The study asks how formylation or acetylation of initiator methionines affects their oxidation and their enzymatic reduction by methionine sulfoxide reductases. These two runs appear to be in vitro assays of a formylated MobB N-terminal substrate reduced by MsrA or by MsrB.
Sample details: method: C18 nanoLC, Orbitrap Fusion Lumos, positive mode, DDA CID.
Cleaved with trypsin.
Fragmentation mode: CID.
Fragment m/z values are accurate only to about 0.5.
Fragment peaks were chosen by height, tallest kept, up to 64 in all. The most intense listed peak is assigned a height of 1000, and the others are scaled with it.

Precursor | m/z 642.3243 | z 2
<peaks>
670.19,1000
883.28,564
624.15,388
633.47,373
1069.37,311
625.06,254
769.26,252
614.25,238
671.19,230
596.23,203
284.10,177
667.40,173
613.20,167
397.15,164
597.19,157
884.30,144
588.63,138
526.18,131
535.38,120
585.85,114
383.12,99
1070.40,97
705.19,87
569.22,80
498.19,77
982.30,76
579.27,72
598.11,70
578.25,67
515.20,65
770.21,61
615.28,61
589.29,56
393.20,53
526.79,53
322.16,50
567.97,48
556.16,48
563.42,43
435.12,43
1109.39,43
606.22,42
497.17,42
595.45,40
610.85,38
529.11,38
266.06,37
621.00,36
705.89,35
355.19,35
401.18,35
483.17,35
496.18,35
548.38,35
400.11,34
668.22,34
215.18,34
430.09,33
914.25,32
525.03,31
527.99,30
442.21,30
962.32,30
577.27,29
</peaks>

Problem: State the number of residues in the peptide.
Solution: 12 residues.

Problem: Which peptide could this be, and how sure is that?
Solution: ITSVNVGGM(diox)AFR, probability 0.90

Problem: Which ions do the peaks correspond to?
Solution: b2+ at 215.18, b3-H2O+ at 284.10, y2+ at 322.16, b4-H2O+ at 383.12, y3+ at 393.20, b4+ at 401.18, y8++ at 442.21, b5-H2O+ at 497.17, b5-NH3+ at 498.19, b5+ at 515.20, y10-H2O++ at 526.18, y10++ at 535.38, y4+ at 556.16, y11++ at 585.85, b6-H2O+ at 596.23, y5+ at 613.20, b6+ at 614.25, b6+ isotope at 615.28, precursor-H2O++ at 633.47, y6+ at 670.19, y7+ at 769.26, y7+ isotope at 770.21, y8+ at 883.28, y8+ isotope at 884.30, b10+ at 962.32, y9+ at 982.30, y10+ at 1069.37, y10+ isotope at 1070.40, b11+ at 1109.39